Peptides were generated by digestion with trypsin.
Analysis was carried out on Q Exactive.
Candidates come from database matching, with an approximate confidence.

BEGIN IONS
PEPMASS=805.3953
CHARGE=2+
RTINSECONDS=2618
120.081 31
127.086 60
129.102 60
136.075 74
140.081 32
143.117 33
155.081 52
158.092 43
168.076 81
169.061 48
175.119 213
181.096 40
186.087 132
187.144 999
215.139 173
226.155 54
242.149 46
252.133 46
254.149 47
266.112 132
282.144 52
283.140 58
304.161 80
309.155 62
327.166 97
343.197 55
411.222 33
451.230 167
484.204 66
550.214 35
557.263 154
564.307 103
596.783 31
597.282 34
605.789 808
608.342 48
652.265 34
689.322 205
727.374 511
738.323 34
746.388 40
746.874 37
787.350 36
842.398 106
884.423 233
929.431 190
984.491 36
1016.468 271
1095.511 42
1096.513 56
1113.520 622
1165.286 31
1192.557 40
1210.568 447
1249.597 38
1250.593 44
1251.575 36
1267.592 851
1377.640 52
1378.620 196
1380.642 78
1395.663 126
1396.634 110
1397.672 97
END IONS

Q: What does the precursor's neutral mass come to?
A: It is 1608.776 Da, since (m/z − 1.00728) × 2 gives that value.

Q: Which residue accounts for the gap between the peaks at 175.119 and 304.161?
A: Difference 129.042, in line with glutamate (E) (residue mass 129.043).

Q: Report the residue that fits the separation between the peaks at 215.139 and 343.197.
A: Gap 128.058: glutamine (Q), residue mass 128.059.

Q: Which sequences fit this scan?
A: {"TIQGPPSSDYIFER": "high"}

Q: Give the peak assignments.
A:
mz,ion
120.081,immonium F
127.086,internal GP-CO
136.075,immonium Y
155.081,internal GP
158.092,y1-NH3
175.119,y1
186.087,internal QG
187.144,a2
215.139,b2
242.149,internal IQ
252.133,internal GPP
282.144,internal PPS
283.140,internal QGP
304.161,y2
343.197,b3
451.230,y3
484.204,internal PPSSD
550.214,internal PSSDY
557.263,y9++
564.307,y4
596.783,y10-H2O++
597.282,y10-H2O++ 13C
605.789,y10++
689.322,y12-H2O++
727.374,y5
842.398,y6
929.431,y7
1016.468,y8
1095.511,y9-H2O
1096.513,y9-H2O 13C
1113.520,y9
1192.557,y10-H2O
1210.568,y10
1267.592,y11
1377.640,y12-H2O
1378.620,y12-NH3
1395.663,y12

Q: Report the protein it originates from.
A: Ornithine aminotransferase (OAT, A0A8C0T769), residues 34 to 47 (shared; other genes: 1).

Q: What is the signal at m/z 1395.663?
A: Peak at m/z 1395.663, assigned y12: the last 12 residues (QGPPSSDYIFER), charge 1+.

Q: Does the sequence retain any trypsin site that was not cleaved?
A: No.

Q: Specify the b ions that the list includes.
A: b2 and b3.